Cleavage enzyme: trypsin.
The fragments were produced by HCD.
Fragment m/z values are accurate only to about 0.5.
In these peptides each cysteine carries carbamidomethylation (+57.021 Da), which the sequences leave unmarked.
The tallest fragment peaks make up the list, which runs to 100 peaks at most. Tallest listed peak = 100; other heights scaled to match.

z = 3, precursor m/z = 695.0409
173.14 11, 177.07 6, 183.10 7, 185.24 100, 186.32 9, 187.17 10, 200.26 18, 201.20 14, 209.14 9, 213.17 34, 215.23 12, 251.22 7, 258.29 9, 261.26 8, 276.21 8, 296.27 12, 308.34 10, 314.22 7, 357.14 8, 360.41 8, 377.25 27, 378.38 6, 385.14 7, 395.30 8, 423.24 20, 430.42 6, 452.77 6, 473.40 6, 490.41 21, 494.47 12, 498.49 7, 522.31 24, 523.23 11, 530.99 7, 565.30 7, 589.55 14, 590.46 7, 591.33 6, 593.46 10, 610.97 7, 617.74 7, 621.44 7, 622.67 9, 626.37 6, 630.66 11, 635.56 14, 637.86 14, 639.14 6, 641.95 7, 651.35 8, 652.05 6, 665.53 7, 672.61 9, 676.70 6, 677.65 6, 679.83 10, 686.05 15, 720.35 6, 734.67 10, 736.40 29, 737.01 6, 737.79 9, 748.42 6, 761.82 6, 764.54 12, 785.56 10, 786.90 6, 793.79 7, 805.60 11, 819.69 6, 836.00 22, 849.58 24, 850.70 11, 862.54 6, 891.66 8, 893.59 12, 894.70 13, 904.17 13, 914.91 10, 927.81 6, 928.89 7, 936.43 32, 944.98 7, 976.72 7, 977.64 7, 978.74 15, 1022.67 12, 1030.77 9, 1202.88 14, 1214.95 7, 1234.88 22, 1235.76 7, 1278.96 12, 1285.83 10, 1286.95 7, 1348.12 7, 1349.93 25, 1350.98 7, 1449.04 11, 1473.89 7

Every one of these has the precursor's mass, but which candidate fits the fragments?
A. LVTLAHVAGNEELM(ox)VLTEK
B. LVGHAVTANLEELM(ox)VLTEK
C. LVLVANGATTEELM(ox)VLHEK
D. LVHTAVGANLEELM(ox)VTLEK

LVTLAHVAGNEELM(ox)VLTEK, option A. b and y ions matched in the spectrum: 25 for A, 15 for B, 7 for C and 17 for D.

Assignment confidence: 0.99
Ion assignments: 185.24 [a2+] | 213.17 [b2+] | 258.29 [y2-H2O+] | 276.21 [y2+] | 296.27 [b3-H2O+] | 314.22 [b3+] | 377.25 [y3+] | 378.38 [y3+ isotope] | 473.40 [y4-NH3+] | 490.41 [y4+] | 498.49 [b5+] | 589.55 [y5+] | 590.46 [y5+ isotope] | 635.56 [b6+] | 734.67 [b7+] | 736.40 [y6+] | 793.79 [y14++] | 805.60 [b8+] | 849.58 [y7+] | 850.70 [y7+ isotope] | 862.54 [b9+] | 936.43 [y17++] | 976.72 [b10+] | 978.74 [y8+] | 1234.88 [b12+] | 1235.76 [b12+ isotope] | 1349.93 [y12+] | 1350.98 [y12+ isotope] | 1449.04 [y13+]